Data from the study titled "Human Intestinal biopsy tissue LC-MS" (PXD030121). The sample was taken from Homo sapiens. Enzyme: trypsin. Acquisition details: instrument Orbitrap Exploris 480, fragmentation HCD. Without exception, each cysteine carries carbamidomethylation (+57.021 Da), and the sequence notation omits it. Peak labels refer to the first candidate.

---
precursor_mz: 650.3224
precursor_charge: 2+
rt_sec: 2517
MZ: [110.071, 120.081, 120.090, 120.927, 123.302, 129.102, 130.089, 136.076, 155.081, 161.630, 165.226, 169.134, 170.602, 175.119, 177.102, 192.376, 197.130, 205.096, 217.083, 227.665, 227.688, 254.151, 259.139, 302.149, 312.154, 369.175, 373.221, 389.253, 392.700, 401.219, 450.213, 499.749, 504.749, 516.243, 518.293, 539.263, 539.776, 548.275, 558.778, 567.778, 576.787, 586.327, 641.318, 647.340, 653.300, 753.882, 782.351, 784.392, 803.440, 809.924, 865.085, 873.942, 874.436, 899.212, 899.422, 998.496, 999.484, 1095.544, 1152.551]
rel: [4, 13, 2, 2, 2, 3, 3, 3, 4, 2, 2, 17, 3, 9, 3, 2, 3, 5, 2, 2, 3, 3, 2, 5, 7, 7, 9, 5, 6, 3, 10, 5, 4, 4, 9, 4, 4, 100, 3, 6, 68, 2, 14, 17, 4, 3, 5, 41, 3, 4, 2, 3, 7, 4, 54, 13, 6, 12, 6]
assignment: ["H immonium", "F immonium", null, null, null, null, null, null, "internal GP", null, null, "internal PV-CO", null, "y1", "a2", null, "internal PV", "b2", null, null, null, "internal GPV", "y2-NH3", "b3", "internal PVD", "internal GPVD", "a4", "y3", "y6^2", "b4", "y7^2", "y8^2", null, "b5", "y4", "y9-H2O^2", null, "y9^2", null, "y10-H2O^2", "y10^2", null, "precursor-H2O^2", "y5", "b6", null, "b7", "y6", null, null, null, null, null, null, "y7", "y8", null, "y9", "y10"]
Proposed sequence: FGPVDHEELTR
Match probability: 99%
Error: +3.6 ppm | Cleavages seen: 9 of 10 | Protein's organism: Homo sapiens | Observed mass: 1298.630 Da | Residues whose order the peaks leave open: L9-T10